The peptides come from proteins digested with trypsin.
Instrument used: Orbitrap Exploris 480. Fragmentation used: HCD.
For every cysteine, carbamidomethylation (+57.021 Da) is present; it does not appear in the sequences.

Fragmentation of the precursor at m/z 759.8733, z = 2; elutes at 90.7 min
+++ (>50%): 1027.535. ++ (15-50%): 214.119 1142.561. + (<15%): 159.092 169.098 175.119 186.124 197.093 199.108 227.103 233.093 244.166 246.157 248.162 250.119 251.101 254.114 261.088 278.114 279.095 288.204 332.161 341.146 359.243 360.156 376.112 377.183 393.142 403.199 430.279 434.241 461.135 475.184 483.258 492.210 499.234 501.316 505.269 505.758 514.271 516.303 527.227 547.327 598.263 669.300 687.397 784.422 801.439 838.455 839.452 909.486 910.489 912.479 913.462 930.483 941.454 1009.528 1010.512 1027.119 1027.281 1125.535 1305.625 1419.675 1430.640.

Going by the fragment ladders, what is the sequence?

With a charge of 2+, the precursor at m/z 759.8733 amounts to 1517.732 Da as a neutral molecule.

y ladder as read from the C-terminus, with water plus a proton (19.018) as the base:
y1 175.119: +156.101 = R
y2 246.157: +71.038 = A
y3 359.243: +113.086 = L/I
y4 430.279: +71.036 = A
y5 501.316: +71.037 = A
y6 687.397: +186.081 = W
y7 801.439: +114.042 = N
y8 930.483: +129.044 = E
y9 1027.535: +97.052 = P
y10 1142.561: +115.026 = D
y11 1305.625: +163.064 = Y
y12 1419.675: +114.050 = N
Last y ion to MH+: 99.06 = V

The b ions, taken from the N-terminus, build up from a proton (1.007):
b2 214.119: +213.112 = a gap that may be G + R, or N + V (this step gives no order)
b3 377.183: +163.064 = Y
b4 492.210: +115.027 = D

The match is VNYDPENWAALAR (calculated mass 1517.726 Da). Note that the steps do not separate L from I.

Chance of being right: 99%
Matched peaks:
imm W 159.092
y1 175.119
a2 186.124
b2-NH3 197.093
int PE-CO 199.108
b2 214.119
int PE 227.103
y2 246.157
int NY-CO 250.119
int NY 278.114
int PEN 341.146
y3 359.243
b3-NH3 360.156
b3 377.183
int NYD 393.142
y4 430.279
b4-NH3 475.184
b4 492.210
y5 501.316
y9-H2O(2+) 505.269
y9-NH3(2+) 505.758
y9(2+) 514.271
int PENW 527.227
int PENWA 598.263
int PENWAA 669.300
y6 687.397
y7 801.439
y8-H2O 912.479
y8-NH3 913.462
y8 930.483
y9-H2O 1009.528
y9-NH3 1010.512
y9 1027.535
y10-NH3 1125.535
y10 1142.561
y11 1305.625
y12 1419.675